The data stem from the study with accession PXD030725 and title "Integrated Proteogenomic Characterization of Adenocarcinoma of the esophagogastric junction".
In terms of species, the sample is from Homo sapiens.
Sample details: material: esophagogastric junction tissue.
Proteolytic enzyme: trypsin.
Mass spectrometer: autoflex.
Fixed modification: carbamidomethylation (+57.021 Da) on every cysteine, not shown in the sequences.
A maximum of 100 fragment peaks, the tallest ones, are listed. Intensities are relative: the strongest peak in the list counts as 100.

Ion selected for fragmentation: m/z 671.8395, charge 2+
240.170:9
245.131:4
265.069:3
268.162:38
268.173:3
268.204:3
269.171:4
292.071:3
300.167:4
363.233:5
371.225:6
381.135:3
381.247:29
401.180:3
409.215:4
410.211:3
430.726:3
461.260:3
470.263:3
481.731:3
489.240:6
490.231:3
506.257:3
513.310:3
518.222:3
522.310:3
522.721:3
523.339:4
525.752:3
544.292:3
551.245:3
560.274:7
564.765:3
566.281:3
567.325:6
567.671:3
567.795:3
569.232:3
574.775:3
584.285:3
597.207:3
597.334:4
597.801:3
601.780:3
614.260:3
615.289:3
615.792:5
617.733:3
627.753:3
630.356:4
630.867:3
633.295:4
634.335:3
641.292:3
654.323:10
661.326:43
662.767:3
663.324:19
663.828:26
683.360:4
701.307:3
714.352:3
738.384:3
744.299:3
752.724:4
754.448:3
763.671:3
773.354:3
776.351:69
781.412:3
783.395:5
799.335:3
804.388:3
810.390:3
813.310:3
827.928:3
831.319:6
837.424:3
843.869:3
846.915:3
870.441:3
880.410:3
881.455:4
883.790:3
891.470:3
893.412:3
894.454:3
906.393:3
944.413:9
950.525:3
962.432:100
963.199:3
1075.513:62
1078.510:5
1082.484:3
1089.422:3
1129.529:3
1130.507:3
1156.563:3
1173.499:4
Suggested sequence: [+26.0157]-LQIWDTAGQER
Assignment confidence: low, 55%
Next best: [+26.0157]-LQLWDTAGQER - very low, 20%; [+26.0157]-IQIWDTAGQER - very low, 10%; anything else - very low, 15%
The sequence fits with Ile and with Leu.
Precursor neutral mass: 1341.664 Da
Matched peaks under the best match: {"489.240": "y4", "560.274": "y5", "661.326": "y6", "776.351": "y7", "962.432": "y8", "1075.513": "y9", "268.162": "b2", "381.247": "b3", "567.325": "b4", "783.395": "b6", "944.413": "y8-H2O", "363.233": "b3-H2O", "837.424": "b7-NH3", "240.170": "a2", "663.324": "prec-NH3²⁺", "300.167": "int(IW)", "663.828": "prec-NH3²⁺ 13C"}